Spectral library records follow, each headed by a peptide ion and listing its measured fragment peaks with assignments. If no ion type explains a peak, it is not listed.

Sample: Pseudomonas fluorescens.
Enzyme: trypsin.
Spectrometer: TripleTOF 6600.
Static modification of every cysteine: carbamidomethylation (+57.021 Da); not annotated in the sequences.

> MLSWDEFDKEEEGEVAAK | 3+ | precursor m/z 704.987
[86.097 3] (immonium L/I)
[104.054 4] (immonium M)
[120.081 2] (immonium F)
[129.103 5] (y1-H2O+)
[217.138 18] (a2+)
[245.133 6] (b2+)
[289.186 1] (y3+)
[332.164 1] (b3+)
[388.257 1] (y4+)
[389.148 1] (int(SWD))
[574.318 3] (y6+)
[699.323 4] (parent-NH3+++)
[703.358 3] (y7+)
[798.362 6] (y14++)
[832.412 4] (y8+)
[925.904 1] (y16-H2O++)
[961.452 6] (y9+)
[1089.541 2] (y10+)
[1204.580 3] (y11+)
[1351.645 2] (y12+)
[1480.669 4] (y13+)
[1595.699 1] (y14+)
[1781.785 11] (y15+)
[1868.816 100] (y16+)
[1981.911 15] (y17+)
[2112.950 90] (parent+)
Estimated confidence: confident

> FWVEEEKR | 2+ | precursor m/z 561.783
[303.213 1] (y2+)
[306.159 4] (a2+)
[334.156 5] (b2+)
[690.342 14] (y5+)
[789.412 38] (y6+)
[975.489 3] (y7+)
[1122.561 100] (parent+)
Estimated confidence: confident

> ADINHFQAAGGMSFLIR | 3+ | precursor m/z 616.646
[86.097 7] (immonium L/I)
[104.054 3] (immonium M)
[120.081 3] (immonium F)
[175.120 2] (y1+)
[288.206 1] (y2+)
[401.289 3] (y3+)
[480.224 2] (int(DINH))
[484.735 3] (b9++)
[548.355 17] (y4+)
[551.258 2] (b5+)
[607.277 2] (b12++)
[635.391 65] (y5+)
[670.334 2] (a6+)
[698.324 7] (b6+)
[766.428 12] (y6+)
[823.444 18] (y7+)
[826.390 12] (b7+)
[880.473 100] (y8+)
[897.423 24] (b8+)
[951.505 14] (y9+)
[968.456 7] (b9+)
[1022.551 6] (y10+)
[1025.486 2] (b10+)
[1082.508 14] (b11+)
[1661.846 2] (y15+)
Estimated confidence: confident

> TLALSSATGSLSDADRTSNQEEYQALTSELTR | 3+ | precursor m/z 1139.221
[86.097 1] (immonium L/I)
[187.145 11] (a2+)
[215.140 14] (b2+)
[286.177 21] (b3+)
[373.211 1] (int(ALTS))
[389.249 1] (y3+)
[399.259 3] (b4+)
[468.276 2] (b5-H2O+)
[486.290 2] (b5+)
[555.311 2] (b6-H2O+)
[605.325 7] (y5+)
[626.349 3] (b7-H2O+)
[644.362 1] (b7+)
[706.370 10] (y6+)
[727.401 3] (b8-H2O+)
[745.404 2] (b8+)
[802.427 1] (b9+)
[819.457 7] (y7+)
[890.490 10] (y8+)
[1018.552 8] (y9+)
[1181.616 9] (y10+)
[1199.050 1] (y21-NH3++)
[1310.661 10] (y11+)
[1422.171 16] (y26++)
[1439.705 4] (y12+)
[1550.738 1] (y13-NH3+)
[2025.979 10] (y17+)
[2212.059 17] (y19+)
[2327.078 4] (y20+)
[2414.104 6] (y21+)
[2527.193 12] (y22+)
[2597.190 2] (b25+)
[2614.217 11] (y23+)
[2671.253 60] (y24+)
[2754.314 3] (y25-H2O+)
[2772.305 57] (y25+)
[2912.331 3] (y27-H2O+)
[2930.362 57] (y27+)
[2999.383 10] (y28-H2O+)
[3017.400 100] (y28+)
[3112.458 2] (y29-H2O+)
[3130.487 17] (y29+)
[3201.499 1] (y30+)
[3415.650 10] (parent+)
Estimated confidence: confident